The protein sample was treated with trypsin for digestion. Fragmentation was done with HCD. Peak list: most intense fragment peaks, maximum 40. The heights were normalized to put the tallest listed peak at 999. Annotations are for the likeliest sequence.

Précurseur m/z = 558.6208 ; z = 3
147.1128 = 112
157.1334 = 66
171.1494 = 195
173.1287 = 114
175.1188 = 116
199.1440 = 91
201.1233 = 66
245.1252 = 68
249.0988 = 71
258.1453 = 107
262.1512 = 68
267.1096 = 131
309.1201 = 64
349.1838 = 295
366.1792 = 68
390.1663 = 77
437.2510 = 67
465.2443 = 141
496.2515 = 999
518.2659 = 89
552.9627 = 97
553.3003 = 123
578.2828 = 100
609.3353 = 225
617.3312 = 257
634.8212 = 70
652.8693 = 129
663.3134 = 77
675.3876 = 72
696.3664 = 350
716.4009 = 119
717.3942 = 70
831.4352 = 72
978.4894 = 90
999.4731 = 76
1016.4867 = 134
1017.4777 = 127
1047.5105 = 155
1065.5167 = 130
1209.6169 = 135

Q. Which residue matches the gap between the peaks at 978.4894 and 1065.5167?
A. Observed difference: 87.0273. Matching residue: serine (S). Residue mass: 87.0320.

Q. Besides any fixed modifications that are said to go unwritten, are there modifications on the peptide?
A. No, none.

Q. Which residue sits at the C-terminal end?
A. Arginine, written R.

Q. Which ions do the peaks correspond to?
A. y1+ +R = 175.12, y2+ +S = 262.15, y3+ +S = 349.18, y4+ +F = 496.25, y5+ +L = 609.34, y6+ +S = 696.37, y9+ +SSE = 999.47, y11+ +PL = 1209.62, b2+ +VV = 199.14, b4+ +EH = 465.24, b6+ +PL = 675.39, b9+ +SSE = 978.49, b10+ +S = 1065.52, y2-NH3+ = 245.13, b8-H2O+ = 831.44, b10-H2O+ = 1047.51, a2+ = 171.15, a4+ = 437.25, LS-CO internal = 173.13, LS internal = 201.12, EH-H2O internal = 249.10, EH internal = 267.11, VEH internal = 366.18

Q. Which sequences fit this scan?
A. VVEHPLSSESLFSSR
ID confidence: 99%

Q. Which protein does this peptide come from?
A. Polyphosphate kinase (ppk, Q6MP55, Bdellovibrio bacteriovorus), residues 23 to 37.